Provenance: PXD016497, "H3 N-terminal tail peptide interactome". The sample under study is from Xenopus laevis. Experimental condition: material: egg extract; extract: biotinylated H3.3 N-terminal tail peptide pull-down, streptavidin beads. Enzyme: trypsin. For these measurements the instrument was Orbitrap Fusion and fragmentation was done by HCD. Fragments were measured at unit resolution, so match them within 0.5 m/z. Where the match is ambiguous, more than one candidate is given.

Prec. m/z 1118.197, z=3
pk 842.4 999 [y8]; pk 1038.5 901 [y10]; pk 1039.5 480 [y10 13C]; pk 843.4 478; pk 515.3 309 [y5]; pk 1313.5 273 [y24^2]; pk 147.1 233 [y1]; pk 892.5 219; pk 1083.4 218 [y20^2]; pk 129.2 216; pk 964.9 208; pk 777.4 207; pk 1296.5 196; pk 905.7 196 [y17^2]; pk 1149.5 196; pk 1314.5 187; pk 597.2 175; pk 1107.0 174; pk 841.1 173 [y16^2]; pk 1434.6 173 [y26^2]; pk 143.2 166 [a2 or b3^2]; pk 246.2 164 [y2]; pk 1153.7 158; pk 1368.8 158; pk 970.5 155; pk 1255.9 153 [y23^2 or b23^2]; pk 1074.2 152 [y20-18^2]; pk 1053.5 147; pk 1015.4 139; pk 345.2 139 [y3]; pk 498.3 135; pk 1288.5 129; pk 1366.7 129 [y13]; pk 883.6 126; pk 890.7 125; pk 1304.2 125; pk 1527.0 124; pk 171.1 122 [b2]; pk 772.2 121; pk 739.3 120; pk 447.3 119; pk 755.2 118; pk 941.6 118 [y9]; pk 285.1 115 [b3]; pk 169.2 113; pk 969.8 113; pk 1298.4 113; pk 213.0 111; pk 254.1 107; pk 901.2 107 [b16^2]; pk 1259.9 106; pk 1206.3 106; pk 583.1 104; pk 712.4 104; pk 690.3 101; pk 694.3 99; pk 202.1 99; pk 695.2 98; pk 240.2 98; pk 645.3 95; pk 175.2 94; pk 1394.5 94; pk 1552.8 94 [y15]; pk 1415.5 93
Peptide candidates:
1. GLNSNNQDDDDLLEEKGEAEQPVPDDGIVVK	near certain, 99%
Modifications: none; Chemical formula: C139H222N38O58; Monoisotopic mass: 3351.5590 Da; Bonds covered: 16 of 30; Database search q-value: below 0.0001; Organism: Xenopus laevis; Observed mass: 3351.569 Da; Order taken from the database: G1-L2, S4-N5, N6-Q7, L12-E14, G17-E18, A19-Q21, P24-D26, G27-I28